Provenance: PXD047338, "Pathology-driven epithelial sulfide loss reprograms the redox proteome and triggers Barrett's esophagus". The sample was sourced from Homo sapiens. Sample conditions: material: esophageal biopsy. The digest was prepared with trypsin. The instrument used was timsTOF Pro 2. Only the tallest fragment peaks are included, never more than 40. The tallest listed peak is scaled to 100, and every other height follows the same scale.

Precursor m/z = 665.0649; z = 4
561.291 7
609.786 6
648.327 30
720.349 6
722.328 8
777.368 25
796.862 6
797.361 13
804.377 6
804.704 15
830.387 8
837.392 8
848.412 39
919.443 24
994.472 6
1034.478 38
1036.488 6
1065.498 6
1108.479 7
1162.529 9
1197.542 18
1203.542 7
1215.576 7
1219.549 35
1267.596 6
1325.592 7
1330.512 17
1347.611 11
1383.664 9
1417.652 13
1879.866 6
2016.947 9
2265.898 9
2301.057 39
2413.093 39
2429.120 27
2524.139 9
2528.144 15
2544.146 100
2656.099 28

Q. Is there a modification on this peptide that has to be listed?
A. Yes, it carries deamidation on Q20.

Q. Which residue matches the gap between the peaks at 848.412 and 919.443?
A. The gap amounts to 71.031; the matching residue is alanine (A) at residue mass 71.037.

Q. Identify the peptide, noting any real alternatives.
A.
- LDQGNLHTSVSSAQGQDAAQ[+0.9840]SEEKR | very high

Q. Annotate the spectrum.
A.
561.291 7 y4
609.786 6 none
648.327 30 y5
720.349 6 none
722.328 8 none
777.368 25 y6
796.862 6 y15^2+
797.361 13 none
804.377 6 none
804.704 15 none
830.387 8 y7-H2O
837.392 8 y16-H2O^2+
848.412 39 y7
919.443 24 y8
994.472 6 none
1034.478 38 y9
1036.488 6 none
1065.498 6 y20^2+
1108.479 7 none
1162.529 9 y10
1197.542 18 none
1203.542 7 none
1215.576 7 none
1219.549 35 y11
1267.596 6 none
1325.592 7 none
1330.512 17 none
1347.611 11 y12
1383.664 9 none
1417.652 13 none
1879.866 6 y18
2016.947 9 y19
2265.898 9 none
2301.057 39 y22
2413.093 39 none
2429.120 27 y23
2524.139 9 none
2528.144 15 none
2544.146 100 y24
2656.099 28 none

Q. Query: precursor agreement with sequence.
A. That is an error of -0.7 ppm, since the calculated m/z is 665.0654.